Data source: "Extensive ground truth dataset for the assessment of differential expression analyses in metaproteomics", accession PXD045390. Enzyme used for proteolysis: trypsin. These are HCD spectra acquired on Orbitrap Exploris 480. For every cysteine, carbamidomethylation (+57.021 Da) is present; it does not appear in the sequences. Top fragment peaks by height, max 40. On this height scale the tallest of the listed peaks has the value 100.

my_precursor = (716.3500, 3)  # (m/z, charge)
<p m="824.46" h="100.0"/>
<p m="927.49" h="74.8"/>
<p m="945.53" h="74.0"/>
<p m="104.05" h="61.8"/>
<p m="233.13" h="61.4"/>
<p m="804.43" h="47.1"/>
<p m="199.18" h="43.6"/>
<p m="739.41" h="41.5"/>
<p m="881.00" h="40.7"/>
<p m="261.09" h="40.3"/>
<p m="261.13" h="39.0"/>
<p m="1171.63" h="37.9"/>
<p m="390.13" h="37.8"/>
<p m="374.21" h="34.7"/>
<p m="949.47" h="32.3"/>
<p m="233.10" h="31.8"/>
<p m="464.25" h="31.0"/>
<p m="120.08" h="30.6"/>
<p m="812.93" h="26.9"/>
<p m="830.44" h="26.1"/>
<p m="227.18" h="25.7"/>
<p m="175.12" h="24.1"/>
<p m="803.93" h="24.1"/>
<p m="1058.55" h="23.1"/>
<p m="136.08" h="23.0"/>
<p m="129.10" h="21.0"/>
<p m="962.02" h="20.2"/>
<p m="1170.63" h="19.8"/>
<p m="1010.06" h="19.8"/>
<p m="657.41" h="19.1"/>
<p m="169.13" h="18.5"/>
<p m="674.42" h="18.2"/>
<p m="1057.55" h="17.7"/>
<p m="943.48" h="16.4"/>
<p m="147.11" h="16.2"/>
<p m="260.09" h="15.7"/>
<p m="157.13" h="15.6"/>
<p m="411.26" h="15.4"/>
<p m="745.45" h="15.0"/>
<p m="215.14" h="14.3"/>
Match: SGDAPIYLSANMPGAAEINQK
Conf.: probable
Competing matches: nothing close
Mods: none | Precursor error: -3.9 ppm | Explained intensity: 23% | Bond coverage: 5 of 20 | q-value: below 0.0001 | Precursor neutral mass: 2146.028 Da | Order taken from the database: S1-D3, A4-N11, G14-Q20
Peak labels: imm M (104.05); y1-H2O (129.10); imm Y (136.08); y1 (147.11); b3 (260.09); y9²⁺ (464.25); y8 (830.44); y9 (927.49); y10 (1058.55)